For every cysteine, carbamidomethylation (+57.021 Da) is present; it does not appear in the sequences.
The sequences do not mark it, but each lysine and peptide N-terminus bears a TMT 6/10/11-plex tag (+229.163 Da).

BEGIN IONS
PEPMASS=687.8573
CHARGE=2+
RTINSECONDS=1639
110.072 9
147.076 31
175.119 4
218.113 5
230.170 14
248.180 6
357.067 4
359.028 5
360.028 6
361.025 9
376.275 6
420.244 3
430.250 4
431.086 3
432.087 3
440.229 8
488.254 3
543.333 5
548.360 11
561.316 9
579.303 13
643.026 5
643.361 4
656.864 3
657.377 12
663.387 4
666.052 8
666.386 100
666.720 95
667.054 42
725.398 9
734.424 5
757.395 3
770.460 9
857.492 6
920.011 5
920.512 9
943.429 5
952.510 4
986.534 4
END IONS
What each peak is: 147.076 y1+ | 218.113 y2+ | 230.170 intact tag | 430.250 b2+ | 543.333 b3+ | 657.377 b4+ | 770.460 b5+ | 857.492 b6+ | 986.534 b7+
Peptide call: AEINLSENGAQ
ID confidence: 0.99
Modified residues: only the fixed ones; Chemical formula: C54[13C]4H96N15[15N]O22; Monoisotopic mass: 1373.6990 Da; Error: +0.8 ppm; Intensity explained: 18%; Cleavages seen: 8 of 10; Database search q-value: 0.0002; Source protein: STAS domain-containing protein (DQK91_17855, A0A6P1ZG40); Protein's organism: Oceanidesulfovibrio marinus

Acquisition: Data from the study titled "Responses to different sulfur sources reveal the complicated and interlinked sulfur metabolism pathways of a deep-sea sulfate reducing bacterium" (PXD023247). Biological source: Oceanidesulfovibrio marinus. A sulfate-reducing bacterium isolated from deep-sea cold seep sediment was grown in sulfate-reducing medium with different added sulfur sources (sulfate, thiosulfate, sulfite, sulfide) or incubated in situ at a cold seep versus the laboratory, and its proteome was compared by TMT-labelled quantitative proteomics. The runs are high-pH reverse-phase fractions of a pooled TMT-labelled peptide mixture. Conditions of this sample: run type: fraction series; strain: CS1; material: cells. The protease used was trypsin. Fragmentation by HCD; spectra measured on Q Exactive Plus.